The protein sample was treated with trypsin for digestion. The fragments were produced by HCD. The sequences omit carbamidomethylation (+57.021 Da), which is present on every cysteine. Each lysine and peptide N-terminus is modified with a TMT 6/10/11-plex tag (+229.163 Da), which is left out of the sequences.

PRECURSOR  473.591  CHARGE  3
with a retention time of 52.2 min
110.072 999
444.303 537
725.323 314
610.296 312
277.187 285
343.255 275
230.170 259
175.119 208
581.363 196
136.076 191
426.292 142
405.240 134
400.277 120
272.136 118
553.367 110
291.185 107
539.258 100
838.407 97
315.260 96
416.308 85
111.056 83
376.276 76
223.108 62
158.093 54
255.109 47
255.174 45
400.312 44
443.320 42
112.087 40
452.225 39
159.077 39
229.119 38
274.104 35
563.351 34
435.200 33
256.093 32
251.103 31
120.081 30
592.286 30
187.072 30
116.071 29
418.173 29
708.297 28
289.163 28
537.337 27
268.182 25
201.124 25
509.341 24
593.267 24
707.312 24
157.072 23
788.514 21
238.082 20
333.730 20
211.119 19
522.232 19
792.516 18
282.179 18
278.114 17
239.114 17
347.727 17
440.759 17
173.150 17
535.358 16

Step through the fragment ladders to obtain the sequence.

Neutral mass 1417.751 Da (precursor m/z 473.591, 3+).

y ladder (C-terminus first), start = water + proton (19.018):
y1 175.119: +156.101 = R
y2 289.163: +114.044 = N
y3 452.225: +163.062 = Y
y4 539.258: +87.033 = S
y5 610.296: +71.038 = A
y6 725.323: +115.027 = D
y7 838.407: +113.084 = L/I
Delta (MH+ - last y): 580.35 = a gap of unknown composition

b series, N-terminal end first, starting from the mass of a proton (1.007):
b1 343.255: +342.248 = L/I with the terminal +229.16
b2 444.303: +101.048 = T
b3 581.363: +137.060 = H

matched_peptide = LTHLDASYNR; calculated_mass = 1417.752 Da. These steps cannot tell L from I.

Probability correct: 0.99
Fragment ions: [(110.07, "H immonium"), (112.09, "R-NH3 immonium"), (136.08, "Y immonium"), (158.09, "y1-NH3"), (159.08, "internal AS"), (175.12, "y1"), (187.07, "internal DA"), (201.12, "internal LD-CO"), (211.12, "internal TH-CO"), (223.11, "internal SY-CO"), (229.12, "internal LD"), (230.17, "intact tag"), (239.11, "internal TH"), (251.10, "internal SY"), (256.09, "internal DAS-H2O"), (272.14, "y2-NH3"), (274.10, "internal DAS"), (278.11, "internal YN"), (282.18, "b3-H2O(2+)"), (289.16, "y2"), (291.19, "b3(2+)"), (315.26, "a1"), (343.26, "b1"), (347.73, "b4(2+)"), (405.24, "b5(2+)"), (416.31, "a2"), (426.29, "b2-H2O"), (435.20, "y3-NH3"), (440.76, "b6(2+)"), (444.30, "b2"), (452.23, "y3"), (522.23, "y4-NH3"), (539.26, "y4"), (553.37, "a3"), (563.35, "b3-H2O"), (581.36, "b3"), (592.29, "y5-H2O"), (593.27, "y5-NH3"), (610.30, "y5"), (707.31, "y6-H2O"), (708.30, "y6-NH3"), (725.32, "y6"), (838.41, "y7")]